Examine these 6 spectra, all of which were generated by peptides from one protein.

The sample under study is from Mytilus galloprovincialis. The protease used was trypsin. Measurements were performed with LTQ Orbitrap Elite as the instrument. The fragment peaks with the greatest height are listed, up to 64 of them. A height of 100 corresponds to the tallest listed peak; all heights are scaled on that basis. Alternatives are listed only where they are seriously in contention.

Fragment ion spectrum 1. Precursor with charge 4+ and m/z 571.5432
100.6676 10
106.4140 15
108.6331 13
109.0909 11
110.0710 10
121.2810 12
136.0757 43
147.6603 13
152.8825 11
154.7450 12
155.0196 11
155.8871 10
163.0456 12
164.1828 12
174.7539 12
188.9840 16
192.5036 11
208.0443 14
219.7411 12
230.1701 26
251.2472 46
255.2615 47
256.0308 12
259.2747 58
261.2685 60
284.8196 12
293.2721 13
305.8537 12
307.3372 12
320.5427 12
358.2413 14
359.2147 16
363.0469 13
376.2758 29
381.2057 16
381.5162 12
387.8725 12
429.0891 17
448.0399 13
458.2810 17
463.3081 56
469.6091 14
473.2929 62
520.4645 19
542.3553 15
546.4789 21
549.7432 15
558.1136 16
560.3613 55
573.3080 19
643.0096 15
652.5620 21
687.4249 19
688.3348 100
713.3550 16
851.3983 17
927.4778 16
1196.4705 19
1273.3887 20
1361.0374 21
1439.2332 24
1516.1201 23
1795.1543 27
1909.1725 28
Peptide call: (+229.16)-EVDDYTIRGEDSNPSK(+229.16) [99%]
Annotated peaks:
100.6676 10 ?
106.4140 15 ?
108.6331 13 ?
109.0909 11 ?
110.0710 10 ?
121.2810 12 ?
136.0757 43 Imm-Y
147.6603 13 ?
152.8825 11 ?
154.7450 12 ?
155.0196 11 ?
155.8871 10 ?
163.0456 12 ?
164.1828 12 ?
174.7539 12 ?
188.9840 16 ?
192.5036 11 ?
208.0443 14 ?
219.7411 12 ?
230.1701 26 whole tag
251.2472 46 ?
255.2615 47 ?
256.0308 12 ?
259.2747 58 ?
261.2685 60 ?
284.8196 12 ?
293.2721 13 ?
305.8537 12 ?
307.3372 12 ?
320.5427 12 ?
358.2413 14 ?
359.2147 16 b1+
363.0469 13 ?
376.2758 29 y1+
381.2057 16 ?
381.5162 12 ?
387.8725 12 ?
429.0891 17 ?
448.0399 13 ?
458.2810 17 b2+
463.3081 56 y2+
469.6091 14 ?
473.2929 62 ?
520.4645 19 ?
542.3553 15 y3-H2O+
546.4789 21 ?
549.7432 15 ?
558.1136 16 ?
560.3613 55 y3+
573.3080 19 b3+
643.0096 15 ?
652.5620 21 ?
687.4249 19 ?
688.3348 100 b4+
713.3550 16 ?
851.3983 17 b5+
927.4778 16 ?
1196.4705 19 ?
1273.3887 20 ?
1361.0374 21 ?
1439.2332 24 ?
1516.1201 23 ?
1795.1543 27 ?
1909.1725 28 ?

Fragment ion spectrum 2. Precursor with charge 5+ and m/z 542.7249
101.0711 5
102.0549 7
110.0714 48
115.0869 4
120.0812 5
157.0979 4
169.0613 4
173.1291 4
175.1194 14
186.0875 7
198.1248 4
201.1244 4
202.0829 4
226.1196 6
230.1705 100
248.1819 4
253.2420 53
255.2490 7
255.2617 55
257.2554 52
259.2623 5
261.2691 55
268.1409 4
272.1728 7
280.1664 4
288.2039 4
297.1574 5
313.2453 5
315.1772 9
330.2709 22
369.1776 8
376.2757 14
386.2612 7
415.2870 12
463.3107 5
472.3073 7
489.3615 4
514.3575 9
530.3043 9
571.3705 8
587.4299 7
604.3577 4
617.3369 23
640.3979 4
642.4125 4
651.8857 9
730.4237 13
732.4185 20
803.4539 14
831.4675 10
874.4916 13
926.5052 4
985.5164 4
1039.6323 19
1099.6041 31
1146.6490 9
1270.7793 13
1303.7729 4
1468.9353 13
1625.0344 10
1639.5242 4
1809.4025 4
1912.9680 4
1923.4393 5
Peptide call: (+229.16)-LK(+229.16)IQAEEHNK(+229.16)TISNLQR [99%]
Annotated peaks:
101.0711 5 Imm-Q
102.0549 7 Imm-E
110.0714 48 Imm-H
115.0869 4 ?
120.0812 5 ?
157.0979 4 ?
169.0613 4 ?
173.1291 4 ?
175.1194 14 y1+
186.0875 7 ?
198.1248 4 ?
201.1244 4 ?
202.0829 4 ?
226.1196 6 ?
230.1705 100 whole tag
248.1819 4 ?
253.2420 53 ?
255.2490 7 ?
255.2617 55 ?
257.2554 52 ?
259.2623 5 ?
261.2691 55 ?
268.1409 4 ?
272.1728 7 ?
280.1664 4 ?
288.2039 4 ?
297.1574 5 ?
313.2453 5 ?
315.1772 9 ?
330.2709 22 ?
369.1776 8 ?
376.2757 14 ?
386.2612 7 ?
415.2870 12 ?
463.3107 5 ?
472.3073 7 ?
489.3615 4 ?
514.3575 9 ?
530.3043 9 y4+
571.3705 8 b6++
587.4299 7 ?
604.3577 4 ?
617.3369 23 y5+
640.3979 4 ?
642.4125 4 ?
651.8857 9 y9++
730.4237 13 y6+
732.4185 20 ?
803.4539 14 ?
831.4675 10 y7+
874.4916 13 ?
926.5052 4 ?
985.5164 4 ?
1039.6323 19 ?
1099.6041 31 ?
1146.6490 9 ?
1270.7793 13 b7+
1303.7729 4 ?
1468.9353 13 ?
1625.0344 10 ?
1639.5242 4 ?
1809.4025 4 ?
1912.9680 4 ?
1923.4393 5 ?

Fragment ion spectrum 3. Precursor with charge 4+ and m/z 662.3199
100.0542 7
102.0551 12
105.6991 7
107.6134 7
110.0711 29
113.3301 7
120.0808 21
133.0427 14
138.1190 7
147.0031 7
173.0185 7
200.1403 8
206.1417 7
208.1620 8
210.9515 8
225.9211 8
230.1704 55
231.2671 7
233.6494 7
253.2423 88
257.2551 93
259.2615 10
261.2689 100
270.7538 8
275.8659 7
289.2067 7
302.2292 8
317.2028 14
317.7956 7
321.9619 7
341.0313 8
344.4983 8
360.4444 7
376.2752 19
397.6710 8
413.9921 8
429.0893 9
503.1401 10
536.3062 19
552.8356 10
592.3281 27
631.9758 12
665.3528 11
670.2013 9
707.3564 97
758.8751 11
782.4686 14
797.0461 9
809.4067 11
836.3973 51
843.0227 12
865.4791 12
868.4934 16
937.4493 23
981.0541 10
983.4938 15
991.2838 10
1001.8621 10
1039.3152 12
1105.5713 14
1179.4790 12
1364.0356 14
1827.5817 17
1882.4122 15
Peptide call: (+229.16)-SQFDETC(+57.02)M(+15.99)NHEK(+229.16)EC(+57.02)K(+229.16) [99%]
Annotated peaks:
100.0542 7 ?
102.0551 12 Imm-E
105.6991 7 ?
107.6134 7 ?
110.0711 29 Imm-H
113.3301 7 ?
120.0808 21 Imm-F
133.0427 14 Imm-C(cam)
138.1190 7 ?
147.0031 7 ?
173.0185 7 ?
200.1403 8 ?
206.1417 7 ?
208.1620 8 ?
210.9515 8 ?
225.9211 8 ?
230.1704 55 whole tag
231.2671 7 ?
233.6494 7 ?
253.2423 88 ?
257.2551 93 ?
259.2615 10 ?
261.2689 100 ?
270.7538 8 ?
275.8659 7 ?
289.2067 7 a1+
302.2292 8 ?
317.2028 14 b1+
317.7956 7 ?
321.9619 7 ?
341.0313 8 ?
344.4983 8 ?
360.4444 7 ?
376.2752 19 y1+
397.6710 8 ?
413.9921 8 ?
429.0893 9 ?
503.1401 10 ?
536.3062 19 y2+
552.8356 10 ?
592.3281 27 b3+
631.9758 12 ?
665.3528 11 y3+
670.2013 9 ?
707.3564 97 b4+
758.8751 11 ?
782.4686 14 ?
797.0461 9 ?
809.4067 11 ?
836.3973 51 b5+
843.0227 12 ?
865.4791 12 ?
868.4934 16 ?
937.4493 23 b6+
981.0541 10 ?
983.4938 15 ?
991.2838 10 ?
1001.8621 10 ?
1039.3152 12 ?
1105.5713 14 ?
1179.4790 12 ?
1364.0356 14 ?
1827.5817 17 ?
1882.4122 15 ?

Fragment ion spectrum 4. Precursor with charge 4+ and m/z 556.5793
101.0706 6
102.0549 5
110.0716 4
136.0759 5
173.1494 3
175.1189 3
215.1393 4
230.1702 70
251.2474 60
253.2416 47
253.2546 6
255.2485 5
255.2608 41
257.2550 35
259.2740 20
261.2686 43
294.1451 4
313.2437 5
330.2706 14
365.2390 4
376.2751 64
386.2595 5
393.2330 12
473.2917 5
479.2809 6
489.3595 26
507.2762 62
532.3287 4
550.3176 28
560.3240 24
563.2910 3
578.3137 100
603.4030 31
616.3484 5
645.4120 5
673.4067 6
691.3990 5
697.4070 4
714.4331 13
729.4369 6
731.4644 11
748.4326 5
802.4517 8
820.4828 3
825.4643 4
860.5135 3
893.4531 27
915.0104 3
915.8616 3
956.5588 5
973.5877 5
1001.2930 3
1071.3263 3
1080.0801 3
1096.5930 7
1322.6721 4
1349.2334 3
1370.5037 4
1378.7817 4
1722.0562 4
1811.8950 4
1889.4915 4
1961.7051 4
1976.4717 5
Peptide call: (+229.16)-YNALSDK(+229.16)LEQNLK(+229.16) [99%]
Annotated peaks:
101.0706 6 Imm-Q
102.0549 5 Imm-E
110.0716 4 ?
136.0759 5 Imm-Y
173.1494 3 ?
175.1189 3 ?
215.1393 4 ?
230.1702 70 whole tag
251.2474 60 ?
253.2416 47 ?
253.2546 6 ?
255.2485 5 ?
255.2608 41 ?
257.2550 35 ?
259.2740 20 ?
261.2686 43 ?
294.1451 4 ?
313.2437 5 ?
330.2706 14 ?
365.2390 4 a1+
376.2751 64 y1+
386.2595 5 ?
393.2330 12 b1+
473.2917 5 int. DK(+229.16)
479.2809 6 a2+
489.3595 26 y2+
507.2762 62 b2+
532.3287 4 ?
550.3176 28 a3+
560.3240 24 int. SDK(+229.16)
563.2910 3 ?
578.3137 100 b3+
603.4030 31 y3+
616.3484 5 ?
645.4120 5 ?
673.4067 6 int. LSDK(+229.16)
691.3990 5 b4+
697.4070 4 ?
714.4331 13 y4-NH3+
729.4369 6 ?
731.4644 11 y4+
748.4326 5 ?
802.4517 8 ?
820.4828 3 ?
825.4643 4 ?
860.5135 3 ?
893.4531 27 b6+
915.0104 3 ?
915.8616 3 ?
956.5588 5 y6-NH3+
973.5877 5 y6+
1001.2930 3 ?
1071.3263 3 ?
1080.0801 3 ?
1096.5930 7 ?
1322.6721 4 ?
1349.2334 3 ?
1370.5037 4 ?
1378.7817 4 ?
1722.0562 4 ?
1811.8950 4 ?
1889.4915 4 ?
1961.7051 4 ?
1976.4717 5 ?

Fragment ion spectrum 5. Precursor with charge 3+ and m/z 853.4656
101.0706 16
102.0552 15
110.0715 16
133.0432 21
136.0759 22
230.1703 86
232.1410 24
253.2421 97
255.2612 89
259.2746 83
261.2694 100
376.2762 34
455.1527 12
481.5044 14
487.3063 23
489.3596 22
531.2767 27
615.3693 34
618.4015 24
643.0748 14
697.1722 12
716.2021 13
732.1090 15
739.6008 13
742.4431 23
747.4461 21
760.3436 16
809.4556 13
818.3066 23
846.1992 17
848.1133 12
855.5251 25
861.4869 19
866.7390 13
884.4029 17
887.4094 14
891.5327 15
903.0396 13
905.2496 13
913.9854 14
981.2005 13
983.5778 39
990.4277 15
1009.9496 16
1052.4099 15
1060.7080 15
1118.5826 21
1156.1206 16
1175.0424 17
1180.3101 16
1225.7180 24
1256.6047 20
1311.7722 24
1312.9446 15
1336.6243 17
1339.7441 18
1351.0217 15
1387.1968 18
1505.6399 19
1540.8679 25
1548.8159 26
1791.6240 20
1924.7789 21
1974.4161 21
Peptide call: (+229.16)-RNLEIQLENTGAENEELK(+229.16) [99%]
Annotated peaks:
101.0706 16 Imm-Q
102.0552 15 Imm-E
110.0715 16 ?
133.0432 21 ?
136.0759 22 ?
230.1703 86 whole tag
232.1410 24 ?
253.2421 97 ?
255.2612 89 ?
259.2746 83 ?
261.2694 100 ?
376.2762 34 y1+
455.1527 12 ?
481.5044 14 ?
487.3063 23 ?
489.3596 22 y2+
531.2767 27 ?
615.3693 34 ?
618.4015 24 y3+
643.0748 14 ?
697.1722 12 ?
716.2021 13 ?
732.1090 15 ?
739.6008 13 ?
742.4431 23 b4+
747.4461 21 y4+
760.3436 16 ?
809.4556 13 ?
818.3066 23 ?
846.1992 17 ?
848.1133 12 ?
855.5251 25 b5+
861.4869 19 y5+
866.7390 13 ?
884.4029 17 ?
887.4094 14 ?
891.5327 15 ?
903.0396 13 ?
905.2496 13 ?
913.9854 14 ?
981.2005 13 ?
983.5778 39 b6+
990.4277 15 ?
1009.9496 16 ?
1052.4099 15 ?
1060.7080 15 ?
1118.5826 21 y8+
1156.1206 16 ?
1175.0424 17 ?
1180.3101 16 ?
1225.7180 24 b8+
1256.6047 20 ?
1311.7722 24 ?
1312.9446 15 ?
1336.6243 17 ?
1339.7441 18 b9+
1351.0217 15 ?
1387.1968 18 ?
1505.6399 19 ?
1540.8679 25 ?
1548.8159 26 ?
1791.6240 20 ?
1924.7789 21 ?
1974.4161 21 ?

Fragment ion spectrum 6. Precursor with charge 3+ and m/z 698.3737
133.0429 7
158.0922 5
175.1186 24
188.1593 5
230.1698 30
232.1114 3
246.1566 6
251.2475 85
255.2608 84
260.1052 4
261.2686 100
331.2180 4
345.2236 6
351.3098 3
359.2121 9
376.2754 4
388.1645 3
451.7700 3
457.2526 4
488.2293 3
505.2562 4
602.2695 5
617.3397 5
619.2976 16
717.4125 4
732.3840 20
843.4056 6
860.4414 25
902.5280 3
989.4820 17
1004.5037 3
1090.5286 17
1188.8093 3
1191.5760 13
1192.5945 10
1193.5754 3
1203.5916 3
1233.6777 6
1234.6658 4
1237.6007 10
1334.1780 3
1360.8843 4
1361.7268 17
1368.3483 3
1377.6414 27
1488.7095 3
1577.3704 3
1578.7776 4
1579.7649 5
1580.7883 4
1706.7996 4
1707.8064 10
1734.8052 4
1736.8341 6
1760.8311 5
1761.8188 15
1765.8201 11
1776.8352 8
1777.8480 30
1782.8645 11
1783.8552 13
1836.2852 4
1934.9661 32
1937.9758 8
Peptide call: (+229.16)-EK(+229.16)GETTEQLNC(+57.02)VAR [99%]
Annotated peaks:
133.0429 7 Imm-C(cam)
158.0922 5 y1-NH3+
175.1186 24 y1+
188.1593 5 ?
230.1698 30 whole tag
232.1114 3 ?
246.1566 6 y2+
251.2475 85 ?
255.2608 84 ?
260.1052 4 ?
261.2686 100 ?
331.2180 4 a1+
345.2236 6 y3+
351.3098 3 ?
359.2121 9 b1+
376.2754 4 ?
388.1645 3 int. LNC(+57.02)
451.7700 3 b4++
457.2526 4 ?
488.2293 3 y4-NH3+
505.2562 4 y4+
602.2695 5 y5-NH3+
617.3397 5 b7++
619.2976 16 y5+
717.4125 4 ?
732.3840 20 y6+
843.4056 6 y7-NH3+
860.4414 25 y7+
902.5280 3 b4+
989.4820 17 y8+
1004.5037 3 ?
1090.5286 17 y9+
1188.8093 3 ?
1191.5760 13 y10+
1192.5945 10 ?
1193.5754 3 ?
1203.5916 3 ?
1233.6777 6 b7+
1234.6658 4 ?
1237.6007 10 ?
1334.1780 3 ?
1360.8843 4 ?
1361.7268 17 b8+
1368.3483 3 ?
1377.6414 27 y12+
1488.7095 3 ?
1577.3704 3 ?
1578.7776 4 ?
1579.7649 5 ?
1580.7883 4 ?
1706.7996 4 ?
1707.8064 10 ?
1734.8052 4 ?
1736.8341 6 ?
1760.8311 5 ?
1761.8188 15 ?
1765.8201 11 ?
1776.8352 8 ?
1777.8480 30 ?
1782.8645 11 ?
1783.8552 13 ?
1836.2852 4 ?
1934.9661 32 ?
1937.9758 8 ?

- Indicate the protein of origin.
  Rootletin (MGAL_10B030738, A0A8B6DTX0).